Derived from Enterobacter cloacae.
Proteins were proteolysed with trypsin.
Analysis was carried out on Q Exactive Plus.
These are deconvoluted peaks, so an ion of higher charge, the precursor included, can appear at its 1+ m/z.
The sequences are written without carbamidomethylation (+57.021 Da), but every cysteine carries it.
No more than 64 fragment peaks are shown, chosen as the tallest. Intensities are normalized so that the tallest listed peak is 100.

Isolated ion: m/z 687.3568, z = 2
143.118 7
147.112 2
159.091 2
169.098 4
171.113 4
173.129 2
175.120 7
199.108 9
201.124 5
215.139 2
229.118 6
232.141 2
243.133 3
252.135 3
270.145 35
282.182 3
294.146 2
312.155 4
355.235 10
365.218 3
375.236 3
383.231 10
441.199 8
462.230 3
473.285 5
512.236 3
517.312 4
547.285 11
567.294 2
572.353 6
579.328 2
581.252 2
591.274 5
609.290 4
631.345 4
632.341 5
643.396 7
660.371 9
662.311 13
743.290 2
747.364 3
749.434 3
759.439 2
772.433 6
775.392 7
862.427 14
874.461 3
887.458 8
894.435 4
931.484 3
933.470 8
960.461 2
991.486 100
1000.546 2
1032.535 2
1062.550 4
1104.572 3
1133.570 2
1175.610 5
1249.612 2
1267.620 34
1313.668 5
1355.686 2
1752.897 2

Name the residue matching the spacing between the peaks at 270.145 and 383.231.
They sit 113.086 apart, and that matches leucine or isoleucine (L/I) (residue mass 113.084).

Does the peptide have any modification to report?
Negative.

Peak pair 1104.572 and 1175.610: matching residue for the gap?
That is a gap of 71.038, so it matches alanine (A) (residue mass 71.037).

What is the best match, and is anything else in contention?
1. TPAIPFDDLSAAR (confidence 0.99)

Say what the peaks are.
int. PA = 169.098; a2+ = 171.113; int. LS-CO = 173.129; y1+ = 175.120; b2+ = 199.108; int. LS = 201.124; int. DL = 229.118; b3-H2O+ = 252.135; b3+ = 270.145; int. PAI = 282.182; a4+ = 355.235; b4-H2O+ = 365.218; b4+ = 383.231; y5+ = 517.312; y6+ = 632.341; y7+ = 747.364; y8+ = 894.435; y9+ = 991.486; y10+ = 1104.572; y11+ = 1175.610

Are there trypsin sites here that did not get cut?
None present.

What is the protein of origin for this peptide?
D-amino acid dehydrogenase (dadA, A0A144I0I5), residues 402 to 414; number of other genes with the same peptide: 1.

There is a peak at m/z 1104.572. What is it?
The m/z 1104.572 peak is y10+, meaning the last 10 residues (IPFDDLSAAR), charge 1+.

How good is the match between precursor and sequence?
Calc. m/z 687.3566, error +0.3 ppm.